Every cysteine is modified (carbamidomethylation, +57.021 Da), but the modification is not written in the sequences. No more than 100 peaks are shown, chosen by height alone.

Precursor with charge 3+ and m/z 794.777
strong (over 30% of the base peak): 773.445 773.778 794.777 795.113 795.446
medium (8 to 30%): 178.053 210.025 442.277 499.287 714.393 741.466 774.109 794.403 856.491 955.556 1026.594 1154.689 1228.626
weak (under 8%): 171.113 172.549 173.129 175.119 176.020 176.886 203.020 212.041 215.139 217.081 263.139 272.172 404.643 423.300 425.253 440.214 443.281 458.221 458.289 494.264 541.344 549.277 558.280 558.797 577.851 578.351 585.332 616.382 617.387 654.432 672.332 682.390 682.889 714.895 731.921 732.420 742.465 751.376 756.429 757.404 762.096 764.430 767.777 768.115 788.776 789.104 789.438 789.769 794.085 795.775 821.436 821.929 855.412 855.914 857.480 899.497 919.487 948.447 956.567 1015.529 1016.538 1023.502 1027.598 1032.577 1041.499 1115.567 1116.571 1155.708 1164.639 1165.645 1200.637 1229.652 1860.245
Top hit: ISVREPM(ox)QTGIKAVDSLVPIGR (very high, 99%)
Formula: C103H180N30O32S
Calculated mass: 2381.3101 Da
Intensity explained: 73%
Backbone bonds with an ion: 12 of 21
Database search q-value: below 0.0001
Residues whose order the peaks leave open: I1-E5, M7-G10, P19-G21
What each peak is:
precursor(3+) M+1: 795.11
precursor(3+): 794.78
precursor-CH4SO(3+) M+1: 773.78
precursor-CH4SO(3+): 773.45
precursor(3+) M+2: 795.45
y8: 856.49
y10: 1026.59
precursor-CH4SO(3+) M+2: 774.11
y7: 741.47
y9: 955.56
b11: 1228.63
y4: 442.28
y11: 1154.69
b13(2+): 714.39
y10 M+1: 1027.60
precursor-H2O(3+) M+1: 789.10
b10: 1115.57
precursor-H2O(3+) M+2: 789.44
b13(2+) M+1: 714.90
y9 M+1: 956.57
b11-CH4SO: 1164.64
y1: 175.12
b6: 682.39
y11(2+) M+1: 578.35
y5: 541.34
precursor-H2O(3+): 788.78
precursor(3+) M+3: 795.78
b15(2+): 821.44
y11(2+): 577.85
a2: 173.13
y7 M+1: 742.47
b9-NH3: 1041.50
int(GI): 171.11
b10 M+1: 1116.57
a11: 1200.64
b5: 585.33
y17(2+): 899.50
y4-NH3: 425.25
b11-CH4SO M+1: 1165.65
b10(2+): 558.28
y6: 654.43
y4 M+1: 443.28
precursor-H2O(3+) M+3: 789.77
b10-H2O(2+): 549.28
int(LVPI): 423.30

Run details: The study covers Homo sapiens and Mus musculus. Enzymatic digestion was performed using trypsin. Acquisition instrument: Q Exactive.